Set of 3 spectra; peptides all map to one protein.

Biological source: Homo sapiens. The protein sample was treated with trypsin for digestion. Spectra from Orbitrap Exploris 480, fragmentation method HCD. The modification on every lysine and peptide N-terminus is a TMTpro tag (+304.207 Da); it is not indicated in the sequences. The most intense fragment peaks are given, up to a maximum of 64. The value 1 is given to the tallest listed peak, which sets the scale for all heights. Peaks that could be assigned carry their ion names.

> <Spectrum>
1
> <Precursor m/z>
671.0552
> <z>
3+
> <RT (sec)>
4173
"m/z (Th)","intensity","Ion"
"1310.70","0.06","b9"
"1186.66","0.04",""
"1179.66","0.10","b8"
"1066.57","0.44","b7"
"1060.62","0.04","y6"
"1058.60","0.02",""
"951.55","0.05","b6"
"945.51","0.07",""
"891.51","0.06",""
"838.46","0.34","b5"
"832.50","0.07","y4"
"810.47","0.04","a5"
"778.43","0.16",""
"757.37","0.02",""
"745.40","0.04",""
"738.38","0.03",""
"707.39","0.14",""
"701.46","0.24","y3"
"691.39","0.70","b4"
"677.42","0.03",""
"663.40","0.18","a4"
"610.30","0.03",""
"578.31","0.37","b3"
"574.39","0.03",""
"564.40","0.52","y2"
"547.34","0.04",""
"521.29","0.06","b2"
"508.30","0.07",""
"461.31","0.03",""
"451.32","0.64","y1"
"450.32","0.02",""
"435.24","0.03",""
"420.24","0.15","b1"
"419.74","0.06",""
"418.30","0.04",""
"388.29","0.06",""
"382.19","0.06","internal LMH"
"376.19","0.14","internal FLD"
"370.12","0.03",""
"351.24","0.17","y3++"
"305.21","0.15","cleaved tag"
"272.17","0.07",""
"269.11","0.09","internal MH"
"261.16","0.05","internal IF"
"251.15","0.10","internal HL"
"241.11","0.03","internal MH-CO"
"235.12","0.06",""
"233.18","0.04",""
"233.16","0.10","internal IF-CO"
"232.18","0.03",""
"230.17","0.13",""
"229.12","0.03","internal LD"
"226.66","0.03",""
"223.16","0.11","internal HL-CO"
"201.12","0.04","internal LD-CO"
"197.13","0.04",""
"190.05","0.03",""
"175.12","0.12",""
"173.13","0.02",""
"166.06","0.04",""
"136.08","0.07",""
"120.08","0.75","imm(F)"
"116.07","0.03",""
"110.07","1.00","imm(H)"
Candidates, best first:
1. DTGIFLDLMHLK: very high

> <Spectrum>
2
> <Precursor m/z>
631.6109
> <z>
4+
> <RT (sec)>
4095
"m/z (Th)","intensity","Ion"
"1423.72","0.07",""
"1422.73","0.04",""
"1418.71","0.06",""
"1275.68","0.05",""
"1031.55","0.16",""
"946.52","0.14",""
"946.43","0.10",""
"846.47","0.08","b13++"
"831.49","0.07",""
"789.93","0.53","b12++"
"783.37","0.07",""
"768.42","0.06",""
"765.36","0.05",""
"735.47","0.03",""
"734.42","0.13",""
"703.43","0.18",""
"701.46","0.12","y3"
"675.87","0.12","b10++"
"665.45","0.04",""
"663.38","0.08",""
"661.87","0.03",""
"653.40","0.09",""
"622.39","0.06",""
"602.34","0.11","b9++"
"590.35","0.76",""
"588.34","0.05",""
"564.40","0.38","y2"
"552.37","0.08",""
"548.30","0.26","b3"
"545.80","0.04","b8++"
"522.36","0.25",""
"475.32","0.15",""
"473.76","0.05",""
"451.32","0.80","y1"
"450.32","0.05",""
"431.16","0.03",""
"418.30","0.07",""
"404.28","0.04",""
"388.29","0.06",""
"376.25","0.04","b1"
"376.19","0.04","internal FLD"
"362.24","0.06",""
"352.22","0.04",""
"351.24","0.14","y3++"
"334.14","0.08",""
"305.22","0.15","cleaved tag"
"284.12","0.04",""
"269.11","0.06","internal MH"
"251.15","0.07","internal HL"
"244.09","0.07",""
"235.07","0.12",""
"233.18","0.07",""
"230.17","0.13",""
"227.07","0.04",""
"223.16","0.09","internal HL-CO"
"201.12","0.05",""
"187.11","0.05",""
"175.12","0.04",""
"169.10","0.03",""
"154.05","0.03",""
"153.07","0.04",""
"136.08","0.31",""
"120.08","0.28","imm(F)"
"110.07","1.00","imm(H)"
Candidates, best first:
1. AGDLRDTGIFLDLMHLK: very high

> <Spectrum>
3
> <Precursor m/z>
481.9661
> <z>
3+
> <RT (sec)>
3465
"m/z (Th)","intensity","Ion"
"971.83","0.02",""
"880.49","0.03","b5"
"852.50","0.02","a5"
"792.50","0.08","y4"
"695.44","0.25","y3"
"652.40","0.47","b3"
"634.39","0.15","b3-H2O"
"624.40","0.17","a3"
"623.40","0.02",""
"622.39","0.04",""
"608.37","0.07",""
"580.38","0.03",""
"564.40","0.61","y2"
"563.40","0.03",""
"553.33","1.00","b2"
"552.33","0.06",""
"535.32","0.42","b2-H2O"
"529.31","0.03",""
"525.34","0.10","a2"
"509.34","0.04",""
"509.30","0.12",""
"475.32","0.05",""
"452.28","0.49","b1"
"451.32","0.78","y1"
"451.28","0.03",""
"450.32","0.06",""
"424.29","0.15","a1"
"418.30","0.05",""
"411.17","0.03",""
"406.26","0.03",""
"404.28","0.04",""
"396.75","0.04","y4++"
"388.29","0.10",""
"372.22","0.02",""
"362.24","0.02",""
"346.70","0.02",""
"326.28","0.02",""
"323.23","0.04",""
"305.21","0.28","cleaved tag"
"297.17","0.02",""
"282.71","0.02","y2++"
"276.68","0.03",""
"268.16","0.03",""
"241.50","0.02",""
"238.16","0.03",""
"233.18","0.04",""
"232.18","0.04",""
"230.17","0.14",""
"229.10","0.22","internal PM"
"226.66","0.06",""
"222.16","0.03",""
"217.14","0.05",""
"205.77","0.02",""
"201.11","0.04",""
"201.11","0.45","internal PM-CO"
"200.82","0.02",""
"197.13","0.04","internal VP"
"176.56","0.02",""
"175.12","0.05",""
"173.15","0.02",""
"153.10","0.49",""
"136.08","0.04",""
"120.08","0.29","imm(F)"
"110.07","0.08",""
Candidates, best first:
1. FTVPMLK: very high

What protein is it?
X-ray repair cross-complementing protein 6 (XRCC6, P12956).

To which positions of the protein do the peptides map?
AGDLRDTGIFLDLMHLK (190-206), DTGIFLDLMHLK (195-206), FTVPMLK (576-582).

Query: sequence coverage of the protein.
24 of 609 residues, which is 4%.